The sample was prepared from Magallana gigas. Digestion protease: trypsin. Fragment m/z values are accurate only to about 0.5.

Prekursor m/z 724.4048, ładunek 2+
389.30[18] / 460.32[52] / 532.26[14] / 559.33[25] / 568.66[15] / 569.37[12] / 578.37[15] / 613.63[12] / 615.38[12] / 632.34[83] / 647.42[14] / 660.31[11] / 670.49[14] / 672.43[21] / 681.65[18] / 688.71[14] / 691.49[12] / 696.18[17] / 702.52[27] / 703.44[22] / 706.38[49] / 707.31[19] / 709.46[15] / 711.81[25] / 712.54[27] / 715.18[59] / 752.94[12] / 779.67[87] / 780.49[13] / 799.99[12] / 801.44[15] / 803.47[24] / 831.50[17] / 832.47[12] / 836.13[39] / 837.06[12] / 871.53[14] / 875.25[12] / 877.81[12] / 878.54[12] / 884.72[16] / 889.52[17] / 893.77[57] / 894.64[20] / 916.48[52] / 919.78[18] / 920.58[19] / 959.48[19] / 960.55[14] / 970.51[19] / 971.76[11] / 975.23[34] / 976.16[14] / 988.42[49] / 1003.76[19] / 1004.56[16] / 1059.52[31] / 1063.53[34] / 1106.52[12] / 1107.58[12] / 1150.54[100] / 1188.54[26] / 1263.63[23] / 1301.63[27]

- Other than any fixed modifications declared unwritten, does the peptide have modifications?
  Nope.

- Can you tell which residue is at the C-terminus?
  Lysine, written K.

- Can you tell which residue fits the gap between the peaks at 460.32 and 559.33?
  Observed 99.01, residue mass 99.07, matched to valine (V).

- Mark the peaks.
  389.30 y3 +EIK | 460.32 y4 +A | 559.33 y5 +V | 672.43 y6 +L | 801.44 y7 +E | 916.48 y8 +D | 1063.53 y9 +F | 1150.54 y10 +S | 1263.63 y11 +I | 632.34 y11(2+) | 532.26 b5 | 647.42 b6 +D | 889.52 b8 +EL | 988.42 b9 +V | 1059.52 b10 +A | 1188.54 b11 +E | 1301.63 b12 +I | 970.51 b9-H2O | 715.18 parent-H2O(2+)

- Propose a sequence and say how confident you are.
  ALISFDELVAEIK
Match confidence: 99%